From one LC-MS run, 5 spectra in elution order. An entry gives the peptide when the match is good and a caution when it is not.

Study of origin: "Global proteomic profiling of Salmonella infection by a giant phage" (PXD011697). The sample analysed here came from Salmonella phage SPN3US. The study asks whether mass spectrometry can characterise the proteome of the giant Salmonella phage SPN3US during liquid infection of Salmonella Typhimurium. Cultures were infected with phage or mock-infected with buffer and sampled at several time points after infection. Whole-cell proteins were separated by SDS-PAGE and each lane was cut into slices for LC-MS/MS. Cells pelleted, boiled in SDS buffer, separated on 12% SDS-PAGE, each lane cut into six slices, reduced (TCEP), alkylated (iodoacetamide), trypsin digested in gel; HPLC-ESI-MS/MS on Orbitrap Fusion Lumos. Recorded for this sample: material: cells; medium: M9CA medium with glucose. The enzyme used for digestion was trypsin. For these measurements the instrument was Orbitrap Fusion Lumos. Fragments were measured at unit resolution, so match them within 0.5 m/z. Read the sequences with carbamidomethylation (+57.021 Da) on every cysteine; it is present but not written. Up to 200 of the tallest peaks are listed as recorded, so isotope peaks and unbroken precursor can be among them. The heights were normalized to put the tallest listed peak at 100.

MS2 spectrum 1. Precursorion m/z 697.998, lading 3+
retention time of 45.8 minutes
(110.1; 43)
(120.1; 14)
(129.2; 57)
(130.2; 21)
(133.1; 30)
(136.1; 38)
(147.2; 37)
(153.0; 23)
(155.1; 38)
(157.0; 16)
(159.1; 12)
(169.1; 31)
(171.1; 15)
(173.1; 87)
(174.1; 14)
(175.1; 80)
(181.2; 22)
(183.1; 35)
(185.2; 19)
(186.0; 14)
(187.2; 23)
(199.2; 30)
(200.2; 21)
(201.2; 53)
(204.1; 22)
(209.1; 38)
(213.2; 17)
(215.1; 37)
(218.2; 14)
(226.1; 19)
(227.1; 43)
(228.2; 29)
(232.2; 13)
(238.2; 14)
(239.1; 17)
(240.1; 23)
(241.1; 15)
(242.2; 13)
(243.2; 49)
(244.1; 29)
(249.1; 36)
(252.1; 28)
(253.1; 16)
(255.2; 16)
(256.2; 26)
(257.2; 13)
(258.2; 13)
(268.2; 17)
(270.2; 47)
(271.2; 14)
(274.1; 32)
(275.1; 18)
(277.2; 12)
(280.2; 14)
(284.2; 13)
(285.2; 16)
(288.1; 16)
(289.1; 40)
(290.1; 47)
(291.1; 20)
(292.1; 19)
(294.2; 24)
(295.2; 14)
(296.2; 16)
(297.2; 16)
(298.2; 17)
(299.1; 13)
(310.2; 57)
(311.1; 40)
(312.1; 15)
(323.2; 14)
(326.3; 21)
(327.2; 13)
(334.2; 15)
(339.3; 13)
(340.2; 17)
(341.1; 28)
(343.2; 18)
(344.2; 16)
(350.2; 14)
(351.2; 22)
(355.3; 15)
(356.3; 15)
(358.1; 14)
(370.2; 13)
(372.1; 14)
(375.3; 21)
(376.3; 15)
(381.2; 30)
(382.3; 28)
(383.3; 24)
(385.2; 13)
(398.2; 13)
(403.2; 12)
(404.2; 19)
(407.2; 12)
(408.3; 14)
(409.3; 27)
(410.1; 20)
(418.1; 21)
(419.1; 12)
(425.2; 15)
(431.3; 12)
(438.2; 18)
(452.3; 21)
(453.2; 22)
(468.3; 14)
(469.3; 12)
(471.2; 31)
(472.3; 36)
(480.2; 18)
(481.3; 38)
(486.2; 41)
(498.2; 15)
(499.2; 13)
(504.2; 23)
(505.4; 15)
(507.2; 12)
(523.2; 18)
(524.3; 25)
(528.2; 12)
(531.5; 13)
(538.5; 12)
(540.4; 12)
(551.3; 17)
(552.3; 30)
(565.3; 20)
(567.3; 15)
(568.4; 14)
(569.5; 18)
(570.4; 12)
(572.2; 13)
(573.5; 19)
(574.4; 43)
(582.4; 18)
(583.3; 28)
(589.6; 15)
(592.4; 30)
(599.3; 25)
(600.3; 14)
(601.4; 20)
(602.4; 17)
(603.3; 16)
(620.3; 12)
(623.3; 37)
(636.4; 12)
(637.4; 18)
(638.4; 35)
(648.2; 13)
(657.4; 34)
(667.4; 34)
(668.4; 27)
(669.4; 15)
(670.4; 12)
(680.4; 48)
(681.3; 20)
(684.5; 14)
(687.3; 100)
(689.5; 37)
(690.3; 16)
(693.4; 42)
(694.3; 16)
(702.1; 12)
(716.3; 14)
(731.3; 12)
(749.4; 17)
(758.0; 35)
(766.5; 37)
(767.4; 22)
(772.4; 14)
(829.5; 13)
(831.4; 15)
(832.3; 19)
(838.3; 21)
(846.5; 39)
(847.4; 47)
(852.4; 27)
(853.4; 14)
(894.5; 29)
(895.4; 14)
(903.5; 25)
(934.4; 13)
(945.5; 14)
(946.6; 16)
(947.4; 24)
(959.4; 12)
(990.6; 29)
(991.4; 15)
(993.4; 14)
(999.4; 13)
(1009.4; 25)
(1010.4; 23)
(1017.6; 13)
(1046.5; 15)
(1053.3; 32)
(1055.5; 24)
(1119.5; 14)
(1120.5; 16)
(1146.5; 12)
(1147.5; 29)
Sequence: LSSLCEQGAHDQVYETVR
Match confidence: 99%
Next best: none
Order taken from the database: L1-S2, C5-E6, Q7-A9, Q12-V13
Matched peaks: 110.1 [immonium H], 136.1 [immonium Y], 173.1 [a2], 175.1 [y1], 201.2 [b2], 274.1 [y2], 288.1 [b3], 375.3 [y3], 504.2 [y4], 667.4 [y5], 690.3 [b6], 702.1 [y12++], 766.5 [y6 or y13++], 846.5 [y14++], 894.5 [y7], 895.4 [y7 M+1], 946.6 [y16++ or b9], 1009.4 [y8], 1146.5 [y9]

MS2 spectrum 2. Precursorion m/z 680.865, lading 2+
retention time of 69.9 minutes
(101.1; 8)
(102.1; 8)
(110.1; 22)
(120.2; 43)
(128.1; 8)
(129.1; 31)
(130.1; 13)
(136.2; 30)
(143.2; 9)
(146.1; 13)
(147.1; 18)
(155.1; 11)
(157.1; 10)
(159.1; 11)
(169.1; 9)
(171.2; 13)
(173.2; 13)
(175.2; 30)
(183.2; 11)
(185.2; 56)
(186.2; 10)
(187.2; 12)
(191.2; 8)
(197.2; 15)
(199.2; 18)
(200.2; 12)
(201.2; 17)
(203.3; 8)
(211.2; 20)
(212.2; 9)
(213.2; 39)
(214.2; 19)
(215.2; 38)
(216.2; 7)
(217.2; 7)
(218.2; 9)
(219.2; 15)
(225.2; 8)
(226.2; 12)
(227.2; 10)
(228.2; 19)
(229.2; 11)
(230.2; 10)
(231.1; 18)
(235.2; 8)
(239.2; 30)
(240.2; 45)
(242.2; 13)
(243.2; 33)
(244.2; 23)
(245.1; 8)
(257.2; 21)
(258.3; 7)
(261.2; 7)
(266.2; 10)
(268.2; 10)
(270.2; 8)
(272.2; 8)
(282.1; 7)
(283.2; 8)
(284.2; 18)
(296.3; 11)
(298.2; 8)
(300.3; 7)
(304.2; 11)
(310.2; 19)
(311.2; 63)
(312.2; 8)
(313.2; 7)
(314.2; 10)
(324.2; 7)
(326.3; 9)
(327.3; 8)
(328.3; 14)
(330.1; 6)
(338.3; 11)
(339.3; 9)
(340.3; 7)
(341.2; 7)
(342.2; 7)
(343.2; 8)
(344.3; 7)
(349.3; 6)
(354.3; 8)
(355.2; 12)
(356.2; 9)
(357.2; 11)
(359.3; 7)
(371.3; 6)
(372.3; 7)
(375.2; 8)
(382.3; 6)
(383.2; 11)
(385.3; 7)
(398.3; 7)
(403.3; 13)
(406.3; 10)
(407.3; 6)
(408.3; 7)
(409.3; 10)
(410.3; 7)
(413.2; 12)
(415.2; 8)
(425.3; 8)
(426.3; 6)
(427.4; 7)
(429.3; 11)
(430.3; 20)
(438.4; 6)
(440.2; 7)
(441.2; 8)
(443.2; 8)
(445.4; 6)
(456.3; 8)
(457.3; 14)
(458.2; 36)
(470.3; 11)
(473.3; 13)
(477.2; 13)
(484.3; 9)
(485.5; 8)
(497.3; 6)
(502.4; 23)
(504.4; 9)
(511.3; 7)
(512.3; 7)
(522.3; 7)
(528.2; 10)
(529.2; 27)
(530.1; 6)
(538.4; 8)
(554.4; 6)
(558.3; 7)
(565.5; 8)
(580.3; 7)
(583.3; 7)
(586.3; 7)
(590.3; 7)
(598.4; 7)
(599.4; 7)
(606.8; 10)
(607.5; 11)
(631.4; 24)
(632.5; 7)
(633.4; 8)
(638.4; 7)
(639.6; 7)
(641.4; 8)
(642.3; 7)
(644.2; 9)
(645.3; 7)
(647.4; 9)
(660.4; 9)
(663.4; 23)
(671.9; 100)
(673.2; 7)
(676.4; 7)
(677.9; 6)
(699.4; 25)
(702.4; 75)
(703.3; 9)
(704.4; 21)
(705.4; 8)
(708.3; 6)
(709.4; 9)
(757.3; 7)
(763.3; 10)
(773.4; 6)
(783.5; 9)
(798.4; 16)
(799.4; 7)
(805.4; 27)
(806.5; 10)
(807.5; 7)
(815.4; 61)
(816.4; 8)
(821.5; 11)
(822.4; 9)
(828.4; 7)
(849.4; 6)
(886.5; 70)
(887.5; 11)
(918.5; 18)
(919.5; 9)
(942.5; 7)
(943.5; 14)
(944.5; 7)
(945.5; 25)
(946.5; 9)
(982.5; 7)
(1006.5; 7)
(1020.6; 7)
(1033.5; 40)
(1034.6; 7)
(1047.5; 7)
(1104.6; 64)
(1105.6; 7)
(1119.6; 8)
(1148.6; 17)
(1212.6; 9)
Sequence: QQAFALAEVVER
Match confidence: 99%
Next best: none
Order taken from the database: none
Matched peaks: 101.1 [a1], 120.2 [immonium F], 157.1 [y1-H2O], 175.2 [y1], 239.2 [b2-H2O], 240.2 [b2-NH3], 257.2 [b2], 300.3 [a3], 304.2 [y2], 310.2 [b3-H2O], 311.2 [b3-NH3], 328.3 [b3], 385.3 [y3-H2O], 403.3 [y3], 457.3 [b4-H2O], 458.2 [b4-NH3], 484.3 [y4-H2O], 502.4 [y4], 528.2 [b5-H2O], 529.2 [b5-NH3], 530.1 [b5-NH3 M+1], 631.4 [y5], 632.5 [y5 M+1], 641.4 [b6-H2O], 671.9 [p-H2O++], 702.4 [y6], 703.3 [y6 M+1], 798.4 [y7-NH3], 799.4 [y7-NH3 M+1], 815.4 [y7], 816.4 [y7 M+1], 886.5 [y8], 887.5 [y8 M+1], 1033.5 [y9], 1034.6 [y9 M+1], 1104.6 [y10], 1105.6 [y10 M+1]

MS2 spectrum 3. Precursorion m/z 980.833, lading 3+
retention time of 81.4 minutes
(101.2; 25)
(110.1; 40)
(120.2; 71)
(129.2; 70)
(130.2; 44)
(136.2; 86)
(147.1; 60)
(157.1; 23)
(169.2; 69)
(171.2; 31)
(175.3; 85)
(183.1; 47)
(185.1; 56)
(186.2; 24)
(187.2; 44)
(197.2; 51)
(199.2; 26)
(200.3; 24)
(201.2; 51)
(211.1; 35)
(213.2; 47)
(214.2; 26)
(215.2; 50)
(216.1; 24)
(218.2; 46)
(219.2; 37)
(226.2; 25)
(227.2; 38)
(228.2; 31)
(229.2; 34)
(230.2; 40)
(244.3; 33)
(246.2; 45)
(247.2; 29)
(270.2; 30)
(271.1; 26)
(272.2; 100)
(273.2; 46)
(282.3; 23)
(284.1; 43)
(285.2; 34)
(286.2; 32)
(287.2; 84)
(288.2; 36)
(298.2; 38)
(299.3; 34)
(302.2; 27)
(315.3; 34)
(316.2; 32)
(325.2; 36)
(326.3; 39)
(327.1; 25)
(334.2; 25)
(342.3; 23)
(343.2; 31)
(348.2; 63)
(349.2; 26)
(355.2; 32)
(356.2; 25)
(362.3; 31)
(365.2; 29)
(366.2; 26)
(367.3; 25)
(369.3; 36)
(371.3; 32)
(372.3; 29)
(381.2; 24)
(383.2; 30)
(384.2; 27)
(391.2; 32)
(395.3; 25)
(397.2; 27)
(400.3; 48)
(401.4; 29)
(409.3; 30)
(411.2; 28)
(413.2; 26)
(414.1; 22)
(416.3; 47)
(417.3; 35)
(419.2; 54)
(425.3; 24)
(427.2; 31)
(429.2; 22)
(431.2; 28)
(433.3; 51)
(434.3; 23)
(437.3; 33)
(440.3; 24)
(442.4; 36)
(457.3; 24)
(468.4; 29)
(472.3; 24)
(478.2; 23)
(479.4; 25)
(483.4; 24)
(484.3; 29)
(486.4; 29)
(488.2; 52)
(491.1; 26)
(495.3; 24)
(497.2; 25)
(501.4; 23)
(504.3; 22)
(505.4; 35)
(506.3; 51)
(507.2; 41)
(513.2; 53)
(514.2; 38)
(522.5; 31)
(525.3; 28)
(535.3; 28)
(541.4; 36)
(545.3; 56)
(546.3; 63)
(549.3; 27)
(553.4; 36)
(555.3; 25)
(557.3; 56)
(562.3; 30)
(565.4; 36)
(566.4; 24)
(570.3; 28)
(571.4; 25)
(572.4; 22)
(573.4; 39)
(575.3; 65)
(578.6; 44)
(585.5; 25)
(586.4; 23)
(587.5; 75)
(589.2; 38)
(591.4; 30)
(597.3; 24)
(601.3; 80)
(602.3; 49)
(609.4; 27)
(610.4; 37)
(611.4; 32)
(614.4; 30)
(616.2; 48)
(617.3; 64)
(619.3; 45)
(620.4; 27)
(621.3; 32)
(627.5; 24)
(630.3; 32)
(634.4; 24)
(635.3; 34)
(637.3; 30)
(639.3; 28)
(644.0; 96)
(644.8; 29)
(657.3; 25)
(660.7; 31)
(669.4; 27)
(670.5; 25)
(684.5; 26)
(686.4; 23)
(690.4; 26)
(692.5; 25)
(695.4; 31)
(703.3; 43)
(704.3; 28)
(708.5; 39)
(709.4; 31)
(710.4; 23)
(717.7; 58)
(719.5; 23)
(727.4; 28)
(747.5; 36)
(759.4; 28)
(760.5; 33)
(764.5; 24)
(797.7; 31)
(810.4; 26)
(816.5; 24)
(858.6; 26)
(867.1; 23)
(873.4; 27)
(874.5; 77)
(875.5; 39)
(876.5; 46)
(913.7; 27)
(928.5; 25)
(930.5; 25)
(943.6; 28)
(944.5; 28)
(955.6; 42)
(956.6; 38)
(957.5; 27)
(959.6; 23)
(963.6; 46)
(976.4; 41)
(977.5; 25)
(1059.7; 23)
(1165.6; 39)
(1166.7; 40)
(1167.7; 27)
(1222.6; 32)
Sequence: [Gln->pyro-Glu]-QVHASIKPVETLFVVDAM[Oxidation]TGQDAANTAK
Match confidence: 99%
Next best: none
Order taken from the database: Q1-V2, P8-V9, E10-M18, G20-Q21, N25-T26
Matched peaks: 110.1 [immonium H], 120.2 [immonium F], 147.1 [y1], 183.1 [a2], 211.1 [b2], 218.2 [y2], 302.2 [y3-NH3], 348.2 [b3], 419.2 [b4], 433.3 [y4], 472.3 [b9++], 504.3 [y5], 506.3 [b5], 575.3 [y6], 619.3 [b6], 690.4 [y7], 719.5 [a7], 747.5 [b7], 816.5 [b15++ or a8], 875.5 [y9], 943.6 [b9], 976.4 [y10], 977.5 [y10 M+1]

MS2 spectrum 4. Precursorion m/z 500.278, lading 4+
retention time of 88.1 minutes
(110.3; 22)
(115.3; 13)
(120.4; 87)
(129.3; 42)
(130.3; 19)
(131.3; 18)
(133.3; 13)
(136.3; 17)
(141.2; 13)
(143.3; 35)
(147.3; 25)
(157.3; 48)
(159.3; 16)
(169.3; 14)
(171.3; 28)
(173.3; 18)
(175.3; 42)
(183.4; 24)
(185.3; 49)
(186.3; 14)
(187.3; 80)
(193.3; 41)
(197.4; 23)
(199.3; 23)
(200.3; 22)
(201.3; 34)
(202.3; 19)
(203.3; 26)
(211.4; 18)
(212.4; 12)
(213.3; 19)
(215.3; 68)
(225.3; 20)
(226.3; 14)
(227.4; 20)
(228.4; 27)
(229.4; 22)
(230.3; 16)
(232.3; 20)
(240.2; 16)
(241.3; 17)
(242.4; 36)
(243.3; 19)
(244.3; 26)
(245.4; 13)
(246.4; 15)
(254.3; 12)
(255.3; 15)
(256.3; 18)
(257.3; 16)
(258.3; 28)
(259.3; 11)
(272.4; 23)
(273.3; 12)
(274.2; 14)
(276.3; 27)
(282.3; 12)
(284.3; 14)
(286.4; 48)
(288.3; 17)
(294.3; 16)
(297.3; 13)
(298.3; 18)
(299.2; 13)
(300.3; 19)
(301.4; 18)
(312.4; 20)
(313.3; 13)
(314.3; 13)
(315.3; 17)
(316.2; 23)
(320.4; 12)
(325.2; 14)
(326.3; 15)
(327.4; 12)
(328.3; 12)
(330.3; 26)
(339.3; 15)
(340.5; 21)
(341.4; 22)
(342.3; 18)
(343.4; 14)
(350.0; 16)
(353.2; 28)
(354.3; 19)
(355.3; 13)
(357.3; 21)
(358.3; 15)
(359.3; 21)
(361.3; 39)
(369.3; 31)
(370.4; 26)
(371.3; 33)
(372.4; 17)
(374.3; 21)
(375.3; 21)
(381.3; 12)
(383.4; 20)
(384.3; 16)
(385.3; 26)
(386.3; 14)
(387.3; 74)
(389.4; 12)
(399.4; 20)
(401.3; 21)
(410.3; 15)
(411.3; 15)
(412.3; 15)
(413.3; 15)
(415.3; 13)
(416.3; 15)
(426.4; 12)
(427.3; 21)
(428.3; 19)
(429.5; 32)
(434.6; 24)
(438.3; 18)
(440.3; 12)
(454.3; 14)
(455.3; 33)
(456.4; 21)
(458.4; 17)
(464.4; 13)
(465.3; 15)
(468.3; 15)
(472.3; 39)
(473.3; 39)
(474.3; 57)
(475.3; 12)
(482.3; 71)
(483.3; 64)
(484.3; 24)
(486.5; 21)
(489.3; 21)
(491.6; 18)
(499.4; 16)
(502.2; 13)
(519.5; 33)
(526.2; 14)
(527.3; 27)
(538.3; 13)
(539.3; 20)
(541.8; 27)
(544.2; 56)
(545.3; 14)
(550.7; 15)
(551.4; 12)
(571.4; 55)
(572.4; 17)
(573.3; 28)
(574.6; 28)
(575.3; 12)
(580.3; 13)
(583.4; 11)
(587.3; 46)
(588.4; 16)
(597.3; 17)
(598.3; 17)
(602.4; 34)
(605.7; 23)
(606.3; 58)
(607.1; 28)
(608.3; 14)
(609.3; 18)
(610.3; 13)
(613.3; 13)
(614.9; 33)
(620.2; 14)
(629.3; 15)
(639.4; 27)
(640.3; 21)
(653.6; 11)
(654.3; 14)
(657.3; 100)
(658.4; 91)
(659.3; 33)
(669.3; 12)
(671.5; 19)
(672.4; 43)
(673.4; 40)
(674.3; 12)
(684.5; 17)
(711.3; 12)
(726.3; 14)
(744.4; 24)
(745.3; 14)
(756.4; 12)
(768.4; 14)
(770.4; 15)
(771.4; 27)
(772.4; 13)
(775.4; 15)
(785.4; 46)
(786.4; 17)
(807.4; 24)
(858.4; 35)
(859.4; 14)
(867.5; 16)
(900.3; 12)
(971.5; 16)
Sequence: KDNDALLQEINAALDKVK
Match confidence: 99%
Next best: none
Order taken from the database: K1-D4, Q8-E9, K16-K18
Matched peaks: 374.3 [y3], 473.3 [b4], 486.5 [y9++], 489.3 [y4], 544.2 [b5], 545.3 [b5 M+1], 602.4 [y5], 614.9 [y11++], 657.3 [b6], 744.4 [y7], 745.3 [y7 M+1], 770.4 [b7], 858.4 [y8], 859.4 [y8 M+1], 971.5 [y9]

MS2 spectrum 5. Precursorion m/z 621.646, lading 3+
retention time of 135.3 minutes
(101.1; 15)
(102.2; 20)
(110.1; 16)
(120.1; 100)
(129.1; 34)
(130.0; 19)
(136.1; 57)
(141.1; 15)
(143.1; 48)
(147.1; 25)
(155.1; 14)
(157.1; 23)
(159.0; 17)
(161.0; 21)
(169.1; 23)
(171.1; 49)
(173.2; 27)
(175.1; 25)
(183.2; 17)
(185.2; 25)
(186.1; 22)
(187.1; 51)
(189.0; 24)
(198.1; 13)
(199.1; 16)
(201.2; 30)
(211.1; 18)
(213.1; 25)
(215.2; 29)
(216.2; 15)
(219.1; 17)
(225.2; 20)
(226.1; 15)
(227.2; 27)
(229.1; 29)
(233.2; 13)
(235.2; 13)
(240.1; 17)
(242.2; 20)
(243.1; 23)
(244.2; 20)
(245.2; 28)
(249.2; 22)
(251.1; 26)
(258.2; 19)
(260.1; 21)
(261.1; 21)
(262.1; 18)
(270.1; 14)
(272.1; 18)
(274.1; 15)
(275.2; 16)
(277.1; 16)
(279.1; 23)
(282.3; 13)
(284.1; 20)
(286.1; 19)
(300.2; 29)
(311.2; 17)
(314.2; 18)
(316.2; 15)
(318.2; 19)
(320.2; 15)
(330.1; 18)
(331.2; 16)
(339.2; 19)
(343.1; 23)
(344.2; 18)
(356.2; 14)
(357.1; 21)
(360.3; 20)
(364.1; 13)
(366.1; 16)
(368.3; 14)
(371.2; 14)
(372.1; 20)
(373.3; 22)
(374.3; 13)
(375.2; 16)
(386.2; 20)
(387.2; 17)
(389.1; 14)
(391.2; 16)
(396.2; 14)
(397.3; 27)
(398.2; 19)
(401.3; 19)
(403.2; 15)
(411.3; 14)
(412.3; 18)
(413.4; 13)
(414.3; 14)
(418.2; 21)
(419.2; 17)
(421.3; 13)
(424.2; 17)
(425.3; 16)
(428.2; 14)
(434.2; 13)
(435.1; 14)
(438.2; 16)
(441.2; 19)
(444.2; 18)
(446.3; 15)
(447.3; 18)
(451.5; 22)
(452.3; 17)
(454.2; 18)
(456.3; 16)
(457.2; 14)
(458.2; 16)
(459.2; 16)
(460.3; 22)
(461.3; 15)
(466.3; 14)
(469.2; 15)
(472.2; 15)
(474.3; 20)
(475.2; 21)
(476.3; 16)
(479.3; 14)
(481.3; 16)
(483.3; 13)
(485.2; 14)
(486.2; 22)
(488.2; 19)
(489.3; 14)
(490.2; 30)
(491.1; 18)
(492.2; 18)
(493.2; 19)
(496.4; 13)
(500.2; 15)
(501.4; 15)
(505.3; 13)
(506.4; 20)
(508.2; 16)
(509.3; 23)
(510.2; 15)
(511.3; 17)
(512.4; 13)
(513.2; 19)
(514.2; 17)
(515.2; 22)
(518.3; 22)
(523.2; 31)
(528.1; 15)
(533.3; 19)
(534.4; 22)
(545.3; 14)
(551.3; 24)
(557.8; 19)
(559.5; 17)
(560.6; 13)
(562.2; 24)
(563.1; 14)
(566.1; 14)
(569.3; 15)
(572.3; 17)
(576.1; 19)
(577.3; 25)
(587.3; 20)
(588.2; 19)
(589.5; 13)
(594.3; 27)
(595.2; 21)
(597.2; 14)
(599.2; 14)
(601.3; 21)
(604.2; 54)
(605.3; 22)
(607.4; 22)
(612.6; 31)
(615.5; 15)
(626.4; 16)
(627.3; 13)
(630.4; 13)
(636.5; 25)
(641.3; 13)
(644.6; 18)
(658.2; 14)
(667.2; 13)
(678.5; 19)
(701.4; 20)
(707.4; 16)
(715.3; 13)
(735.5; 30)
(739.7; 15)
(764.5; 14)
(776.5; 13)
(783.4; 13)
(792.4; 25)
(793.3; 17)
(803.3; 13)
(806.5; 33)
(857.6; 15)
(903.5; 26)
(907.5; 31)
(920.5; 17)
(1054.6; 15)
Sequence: ADLFAMFM[Oxidation]QNAFSLLK
Match confidence: 75%
Next best: ADLFAM[Oxidation]FMQNAFSLLK (20%)
Positional isomers that this scan does not fully resolve.
Matched peaks, assuming the first: 120.1 [immonium F], 129.1 [y1-H2O], 147.1 [y1], 187.1 [b2], 260.1 [y2], 300.2 [b3], 373.3 [y3], 447.3 [b4], 460.3 [y4], 518.3 [b5], 607.4 [y5], 678.5 [y6], 792.4 [y7], 920.5 [y8]